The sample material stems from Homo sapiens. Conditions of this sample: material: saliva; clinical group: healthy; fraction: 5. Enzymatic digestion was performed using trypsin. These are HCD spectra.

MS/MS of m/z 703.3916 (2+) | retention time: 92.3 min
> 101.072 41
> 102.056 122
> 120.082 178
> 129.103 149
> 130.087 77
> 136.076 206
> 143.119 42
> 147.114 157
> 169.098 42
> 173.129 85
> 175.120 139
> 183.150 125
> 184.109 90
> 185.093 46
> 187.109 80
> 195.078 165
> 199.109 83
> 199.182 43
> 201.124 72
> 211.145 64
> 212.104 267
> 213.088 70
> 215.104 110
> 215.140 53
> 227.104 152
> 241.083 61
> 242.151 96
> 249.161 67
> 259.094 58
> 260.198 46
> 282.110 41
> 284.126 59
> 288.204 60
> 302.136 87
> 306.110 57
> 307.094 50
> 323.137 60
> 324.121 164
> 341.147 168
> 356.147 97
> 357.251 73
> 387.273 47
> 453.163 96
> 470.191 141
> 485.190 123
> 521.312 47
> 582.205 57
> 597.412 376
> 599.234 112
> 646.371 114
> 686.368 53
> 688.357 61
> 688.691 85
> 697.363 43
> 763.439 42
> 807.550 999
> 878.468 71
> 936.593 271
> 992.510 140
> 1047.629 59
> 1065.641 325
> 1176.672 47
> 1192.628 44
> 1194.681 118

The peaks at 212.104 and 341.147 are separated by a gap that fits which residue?
The distance between the peaks is 129.043, which fits the residue mass of glutamate (E), 129.043.

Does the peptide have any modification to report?
Yes - deamidation on Q4.

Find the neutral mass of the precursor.
Using (m/z − 1.00728) × 2, the mass is 1404.769 Da.

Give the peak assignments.
175.120 -> y1 +R; 288.204 -> y2 +L; 387.273 -> y3 +V; 597.412 -> y5 +PI; 807.550 -> y7 +PI; 936.593 -> y8 +E; 1065.641 -> y9 +Q(deam); 1194.681 -> y10 +E; 646.371 -> y11^2+ +P; 212.104 -> b2 +NP; 341.147 -> b3 +E; 470.191 -> b4 +Q(deam); 599.234 -> b5 +E; 1047.629 -> y9-18; 1176.672 -> y10-18; 195.078 -> b2-17; 323.137 -> b3-18; 324.121 -> b3-17; 453.163 -> b4-17; 582.205 -> b5-17; 184.109 -> a2; 183.150 -> int PI-28; 199.109 -> int PE-28; 211.145 -> int PI; 227.104 -> int PE; 241.083 -> int EQ(deam)-18; 259.094 -> int EQ(deam); 356.147 -> int PEQ(deam); 485.190 -> int PEQ(deam)E; 102.056 -> E immonium

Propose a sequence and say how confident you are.
NPEQ(deam)EPIPIVLR - secure

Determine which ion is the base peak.
The m/z 807.550 peak is y7, meaning the last 7 residues (PIPIVLR), charge 1+.

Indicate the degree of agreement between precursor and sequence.
We calculate m/z 703.3879, so the error is +5.2 ppm.